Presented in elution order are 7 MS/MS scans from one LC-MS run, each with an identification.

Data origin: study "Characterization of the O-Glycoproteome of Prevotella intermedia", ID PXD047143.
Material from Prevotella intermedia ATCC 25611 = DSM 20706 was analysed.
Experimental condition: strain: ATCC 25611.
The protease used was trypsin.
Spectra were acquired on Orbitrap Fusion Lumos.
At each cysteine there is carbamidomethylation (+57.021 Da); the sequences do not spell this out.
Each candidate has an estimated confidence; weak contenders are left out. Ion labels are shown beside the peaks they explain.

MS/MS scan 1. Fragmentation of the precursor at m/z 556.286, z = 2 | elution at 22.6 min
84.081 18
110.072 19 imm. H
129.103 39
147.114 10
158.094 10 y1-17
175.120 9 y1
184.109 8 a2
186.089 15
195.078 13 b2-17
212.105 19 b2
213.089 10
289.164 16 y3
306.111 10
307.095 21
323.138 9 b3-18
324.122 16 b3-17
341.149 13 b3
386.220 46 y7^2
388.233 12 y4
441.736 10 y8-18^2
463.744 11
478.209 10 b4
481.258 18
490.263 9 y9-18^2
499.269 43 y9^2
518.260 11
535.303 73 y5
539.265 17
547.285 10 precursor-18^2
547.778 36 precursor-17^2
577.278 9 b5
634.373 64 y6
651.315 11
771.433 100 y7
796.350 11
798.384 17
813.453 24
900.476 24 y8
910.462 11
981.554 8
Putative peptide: NPEHVFVGGR (high, 99%)
Intensity explained: 69%; Precursor neutral mass: 1110.557 Da; Order not fixed by the main ion series: none

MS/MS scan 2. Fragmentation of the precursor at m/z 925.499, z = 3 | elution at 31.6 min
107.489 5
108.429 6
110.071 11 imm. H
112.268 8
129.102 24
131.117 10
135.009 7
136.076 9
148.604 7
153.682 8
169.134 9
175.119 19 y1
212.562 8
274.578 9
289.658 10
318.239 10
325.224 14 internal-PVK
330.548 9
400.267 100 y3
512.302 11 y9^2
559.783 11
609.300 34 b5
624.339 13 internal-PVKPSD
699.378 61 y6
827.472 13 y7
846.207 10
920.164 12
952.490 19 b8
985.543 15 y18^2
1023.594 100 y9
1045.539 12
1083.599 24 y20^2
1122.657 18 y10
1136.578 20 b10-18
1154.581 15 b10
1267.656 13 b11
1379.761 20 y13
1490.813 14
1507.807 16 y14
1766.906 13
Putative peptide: LQEHTPVFTTIQGAEVPVKPSDPKR (high, 99%)
Intensity explained: 72%; Protein match: Chain-length determining protein (CTM59_02890, A0A2M8TM95); Species: Prevotella intermedia; Precursor neutral mass: 2773.475 Da; Order not fixed by the main ion series: L1-T5, P6-V7, G13-E15, P17-V18, P20-D22, P23-K24

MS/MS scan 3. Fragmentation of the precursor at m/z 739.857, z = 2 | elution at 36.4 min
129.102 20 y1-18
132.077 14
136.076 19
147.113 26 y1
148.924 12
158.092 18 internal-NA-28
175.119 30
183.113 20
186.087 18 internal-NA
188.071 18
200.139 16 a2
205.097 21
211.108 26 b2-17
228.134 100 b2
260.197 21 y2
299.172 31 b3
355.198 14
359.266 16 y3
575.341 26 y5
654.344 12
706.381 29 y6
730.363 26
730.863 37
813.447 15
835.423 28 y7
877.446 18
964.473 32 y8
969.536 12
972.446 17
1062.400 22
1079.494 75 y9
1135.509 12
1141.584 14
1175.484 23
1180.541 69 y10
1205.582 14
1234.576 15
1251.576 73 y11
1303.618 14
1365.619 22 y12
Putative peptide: INATDEEMSEVLK (high, 99%)
Intensity explained: 62%; Precursor neutral mass: 1477.699 Da; Order not fixed by the main ion series: S9-E10

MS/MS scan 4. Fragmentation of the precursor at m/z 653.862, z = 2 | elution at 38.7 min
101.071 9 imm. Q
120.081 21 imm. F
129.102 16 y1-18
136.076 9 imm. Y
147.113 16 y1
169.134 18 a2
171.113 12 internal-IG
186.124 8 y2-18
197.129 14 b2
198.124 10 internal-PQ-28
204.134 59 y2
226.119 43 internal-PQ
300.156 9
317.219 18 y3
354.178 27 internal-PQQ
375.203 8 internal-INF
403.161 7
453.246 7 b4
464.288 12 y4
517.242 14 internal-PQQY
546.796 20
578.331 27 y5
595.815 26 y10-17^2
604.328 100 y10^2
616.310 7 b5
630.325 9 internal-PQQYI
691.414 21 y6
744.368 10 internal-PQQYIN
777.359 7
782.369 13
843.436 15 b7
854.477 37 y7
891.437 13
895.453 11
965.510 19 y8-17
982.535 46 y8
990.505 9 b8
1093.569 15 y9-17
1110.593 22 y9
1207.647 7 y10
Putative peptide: VPQQYINFIGK (high, 99%)
Intensity explained: 90%; Protein match: Ribosome maturation factor RimP (rimP, A0A1P8JI67); Species: Prevotella intermedia; Precursor neutral mass: 1305.709 Da; Order not fixed by the main ion series: none

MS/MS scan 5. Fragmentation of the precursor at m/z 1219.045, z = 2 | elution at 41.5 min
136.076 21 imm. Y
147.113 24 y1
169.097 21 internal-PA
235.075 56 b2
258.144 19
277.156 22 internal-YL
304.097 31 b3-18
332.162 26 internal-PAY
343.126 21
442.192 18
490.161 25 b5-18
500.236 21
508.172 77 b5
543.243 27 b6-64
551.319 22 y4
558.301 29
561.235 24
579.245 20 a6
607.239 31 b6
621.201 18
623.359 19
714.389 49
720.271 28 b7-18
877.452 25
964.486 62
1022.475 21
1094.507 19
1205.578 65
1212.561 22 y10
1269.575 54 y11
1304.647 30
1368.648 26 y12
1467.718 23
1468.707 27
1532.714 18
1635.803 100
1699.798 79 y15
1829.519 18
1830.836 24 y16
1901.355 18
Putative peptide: M[Oxidation]SSADVMPAYVGGNETMEQYLK (fairly high, 90%)
Intensity explained: 50%; Protein match: Cytochrome C biogenesis protein (CTM50_07110, A0A2D3NDR3); Species: Prevotella intermedia; Precursor neutral mass: 2436.075 Da; Order not fixed by the main ion series: M1-S2, S3-D5, P8-Y10, G13-E18, Q19-L21

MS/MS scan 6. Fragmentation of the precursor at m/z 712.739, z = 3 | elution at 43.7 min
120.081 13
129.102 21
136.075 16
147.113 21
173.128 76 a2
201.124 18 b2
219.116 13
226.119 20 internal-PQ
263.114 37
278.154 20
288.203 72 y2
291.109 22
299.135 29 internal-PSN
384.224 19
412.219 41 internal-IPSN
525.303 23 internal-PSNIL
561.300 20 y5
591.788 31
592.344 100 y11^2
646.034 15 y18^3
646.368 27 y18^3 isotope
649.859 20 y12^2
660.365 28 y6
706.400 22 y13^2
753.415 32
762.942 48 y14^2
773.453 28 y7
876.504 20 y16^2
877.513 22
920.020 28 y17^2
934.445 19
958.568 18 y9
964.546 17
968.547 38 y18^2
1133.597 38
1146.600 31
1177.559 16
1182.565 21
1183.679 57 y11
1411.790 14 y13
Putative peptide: SIPSNILLDPQGKIVASDLR (high, 99%)
Intensity explained: 65%; Precursor neutral mass: 2135.195 Da; Order not fixed by the main ion series: S1-I2, N5-I6, P10-Q11, G12-K13, A16-D18, L19-R20

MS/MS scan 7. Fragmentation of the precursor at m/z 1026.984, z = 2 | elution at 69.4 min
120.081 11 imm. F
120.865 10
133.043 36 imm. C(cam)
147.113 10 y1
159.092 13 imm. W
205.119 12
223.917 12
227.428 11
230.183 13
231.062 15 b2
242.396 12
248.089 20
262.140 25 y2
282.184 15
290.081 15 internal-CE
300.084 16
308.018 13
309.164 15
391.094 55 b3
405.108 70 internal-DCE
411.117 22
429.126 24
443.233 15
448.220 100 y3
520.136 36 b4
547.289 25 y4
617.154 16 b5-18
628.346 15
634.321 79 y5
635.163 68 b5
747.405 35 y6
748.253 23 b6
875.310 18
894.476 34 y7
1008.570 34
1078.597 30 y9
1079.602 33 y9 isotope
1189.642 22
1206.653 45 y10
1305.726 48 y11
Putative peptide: DDCEDIVQALFISVWDK (high, 99%)
Intensity explained: 73%; Precursor neutral mass: 2051.953 Da; Order not fixed by the main ion series: A9-L10